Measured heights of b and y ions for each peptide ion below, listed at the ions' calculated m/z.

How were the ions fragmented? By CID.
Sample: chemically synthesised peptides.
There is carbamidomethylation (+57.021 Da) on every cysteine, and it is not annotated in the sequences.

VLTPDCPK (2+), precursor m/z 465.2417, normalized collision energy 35
213.160 33 b2
308.642 2 y5^2
314.207 37 b3
359.165 25 y6^2
404.196 1 y3
415.707 2 y7^2
616.276 59 y5
717.324 100 y6
830.408 1 y7

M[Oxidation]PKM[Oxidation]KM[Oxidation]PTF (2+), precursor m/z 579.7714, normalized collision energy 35
245.095 7 b2
364.187 43 y3
393.680 7 y6^2
457.727 100 y7^2
497.232 43 b8^2
506.254 21 y8^2
511.222 7 y4
648.321 14 b5
786.352 14 y6
795.356 21 b6
914.447 7 y7

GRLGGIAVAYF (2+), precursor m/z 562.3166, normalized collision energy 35
166.086 4 y1
313.193 2 b7^2
329.150 31 y2
384.235 4 b4
398.245 11 b9^2
400.187 15 y3
479.777 100 b10^2
499.255 5 y4
533.806 6 y10^2
554.341 4 b6
625.378 5 b7
724.446 30 b8
795.484 39 b9
797.419 1 y8
958.547 21 b10

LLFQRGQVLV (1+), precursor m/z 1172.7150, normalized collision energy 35
374.244 3 b3
502.302 4 b4
658.404 51 b5
671.420 12 y6
715.425 18 b6
799.478 11 y7
843.484 26 b7
942.552 34 b8
946.547 10 y8
1055.636 100 b9
1059.631 8 y9

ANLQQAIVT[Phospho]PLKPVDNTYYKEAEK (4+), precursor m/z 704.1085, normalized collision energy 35
299.171 7 b3
347.193 1 y3
427.230 2 b4
465.732 1 y7^2
476.235 2 y4
528.935 2 y13^3
555.289 3 b5
566.630 1 y14^3
573.277 10 y9^2
598.981 8 y15^3
604.330 1 y5
626.326 7 b6
630.791 4 y10^2
659.319 21 y16^3
679.366 3 b12^2
680.325 6 y11^2
692.341 23 y17^3
728.851 14 y12^2
730.036 39 y18^3
739.410 1 b7
753.715 64 y19^3
767.393 4 y6
792.899 3 y13^2
796.401 23 y20^3
823.080 2 b21^3
834.940 2 b15^2
838.478 1 b8
839.088 8 y21^3
846.760 1 b22^3
849.441 1 y14^2
876.782 100 y22^3
889.774 2 b23^3
891.961 1 b16^2
897.967 5 y15^2
914.797 2 y23^3
930.457 2 y7
942.485 3 b17^2
988.474 2 y16^2
1038.008 4 y17^2
1094.551 1 y18^2
1145.547 1 y9

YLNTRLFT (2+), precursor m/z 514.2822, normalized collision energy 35
267.134 17 y2
277.155 39 b2
376.208 4 y6^2
380.218 4 y3
381.219 6 b6^2
391.198 9 b3
432.751 9 y7^2
454.753 91 b7^2
492.245 17 b4
536.319 4 y4
637.367 13 y5
648.346 13 b5
751.410 100 y6
761.430 35 b6
864.494 4 y7
908.499 35 b7

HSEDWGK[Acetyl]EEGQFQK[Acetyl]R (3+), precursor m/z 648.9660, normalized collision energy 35
225.098 1 b2
237.145 2 y3^2
310.679 9 y4^2
345.224 47 y2
374.709 5 y5^2
403.219 23 y6^2
441.691 35 b7^2
467.741 23 y7^2
469.168 13 b4
473.283 85 y3
506.212 43 b8^2
532.262 18 y8^2
570.733 60 b9^2
599.244 26 b10^2
617.315 10 y9^2
620.352 93 y4
655.247 21 b5
663.273 32 b11^2
712.269 13 b6
736.807 100 b12^2
738.865 6 y11^2
748.410 28 y5
800.837 39 b13^2
805.432 64 y6
860.900 2 y13^2
882.374 65 b7
885.890 85 b14^2
904.416 2 y14^2
934.474 35 y7
1011.417 36 b8
1063.517 19 y8
1140.459 25 b9
1197.481 7 b10
1325.539 10 b11

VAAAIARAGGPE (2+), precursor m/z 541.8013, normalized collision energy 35
171.113 4 b2
242.150 10 b3
245.113 22 y2
302.135 25 y3
313.187 21 b4
327.208 10 b7^2
359.156 10 y4
385.711 3 y8^2
421.230 2 y9^2
426.271 36 b5
430.193 18 y5
456.749 26 y10^2
468.275 6 b11^2
492.267 4 y11^2
497.308 20 b6
586.294 30 y6
653.409 26 b7
657.331 100 y7
724.446 19 b8
770.416 41 y8
781.468 42 b9
838.489 27 b10
841.453 14 y9
912.490 17 y10

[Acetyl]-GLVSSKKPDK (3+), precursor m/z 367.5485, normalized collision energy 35
147.113 6 y1
213.123 14 b2
312.192 6 b3
351.711 5 y6^2
359.193 5 y3
395.227 36 y7^2
399.224 1 b4
444.761 100 y8^2
477.766 20 b9^2
486.256 1 b5
487.287 5 y4
501.303 14 y9^2
742.446 2 b7

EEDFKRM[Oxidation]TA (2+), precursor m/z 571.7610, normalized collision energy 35
385.205 56 y6^2
442.718 56 y7^2
494.239 38 y4
507.240 38 y8^2
521.188 12 b4
527.237 100 b8^2
622.334 19 y5
769.403 25 y6
884.429 6 y7

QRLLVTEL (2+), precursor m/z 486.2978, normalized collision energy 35
261.145 12 y2
285.167 7 b2
356.229 5 b6^2
362.192 60 y3
398.251 9 b3
420.751 100 b7^2
422.269 2 y7^2
461.261 15 y4
511.335 24 b4
574.345 2 y5
610.404 87 b5
687.429 7 y6
711.451 38 b6
840.494 29 b7